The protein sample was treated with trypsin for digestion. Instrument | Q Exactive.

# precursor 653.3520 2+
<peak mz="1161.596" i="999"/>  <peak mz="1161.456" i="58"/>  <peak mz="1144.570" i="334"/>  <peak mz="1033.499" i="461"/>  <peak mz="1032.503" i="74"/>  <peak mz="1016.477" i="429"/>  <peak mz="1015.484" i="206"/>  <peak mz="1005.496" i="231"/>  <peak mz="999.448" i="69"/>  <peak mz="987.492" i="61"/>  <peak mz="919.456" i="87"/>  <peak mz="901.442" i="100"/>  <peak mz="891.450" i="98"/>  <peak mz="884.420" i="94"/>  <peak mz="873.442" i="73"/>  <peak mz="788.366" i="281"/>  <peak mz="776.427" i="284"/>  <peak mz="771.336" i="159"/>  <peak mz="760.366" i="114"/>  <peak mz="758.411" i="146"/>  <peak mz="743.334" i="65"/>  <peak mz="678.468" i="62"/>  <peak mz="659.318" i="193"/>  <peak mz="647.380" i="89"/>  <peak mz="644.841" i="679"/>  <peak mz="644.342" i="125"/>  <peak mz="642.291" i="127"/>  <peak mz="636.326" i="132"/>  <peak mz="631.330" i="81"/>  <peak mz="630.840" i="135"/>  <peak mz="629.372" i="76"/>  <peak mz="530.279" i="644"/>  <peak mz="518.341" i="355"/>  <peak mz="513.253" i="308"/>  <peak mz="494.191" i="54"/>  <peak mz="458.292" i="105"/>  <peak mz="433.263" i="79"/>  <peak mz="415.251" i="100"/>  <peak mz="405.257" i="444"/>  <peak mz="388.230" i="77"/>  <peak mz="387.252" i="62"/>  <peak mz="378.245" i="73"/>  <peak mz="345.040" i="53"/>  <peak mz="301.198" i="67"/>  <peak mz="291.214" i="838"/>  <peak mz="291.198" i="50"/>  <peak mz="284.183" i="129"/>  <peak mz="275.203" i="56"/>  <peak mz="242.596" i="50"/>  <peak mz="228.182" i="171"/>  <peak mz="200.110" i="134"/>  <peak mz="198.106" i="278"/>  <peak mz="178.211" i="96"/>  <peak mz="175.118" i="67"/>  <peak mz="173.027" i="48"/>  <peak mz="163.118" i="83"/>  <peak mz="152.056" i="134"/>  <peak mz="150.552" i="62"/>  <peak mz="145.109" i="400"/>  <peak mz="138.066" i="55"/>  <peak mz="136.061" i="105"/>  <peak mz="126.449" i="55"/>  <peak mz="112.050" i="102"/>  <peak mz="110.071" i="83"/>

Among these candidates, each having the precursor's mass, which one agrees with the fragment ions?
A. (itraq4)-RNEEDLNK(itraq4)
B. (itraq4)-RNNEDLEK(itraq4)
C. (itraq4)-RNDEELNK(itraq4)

Answer: C
How many b and y ions does each candidate match? 9 for A, 5 for B and 13 for C.

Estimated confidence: firm, 99%
Peak identities:
intact tag 145.109
y1 291.214
a2 387.252
y2-NH3 388.230
y2 405.257
b2 415.251
b3-NH3 513.253
y3 518.341
b3 530.279
y4-H2O 629.372
a4 631.330
b4-NH3 642.291
parent-H2O 2+ 644.342
parent-NH3 2+ 644.841
y4 647.380
b4 659.318
y5-H2O 758.411
a5 760.366
b5-NH3 771.336
y5 776.427
b5 788.366
y6-H2O 873.442
b6-NH3 884.420
y6 891.450
b6 901.442
y7-H2O 987.492
y7 1005.496
b7 1015.484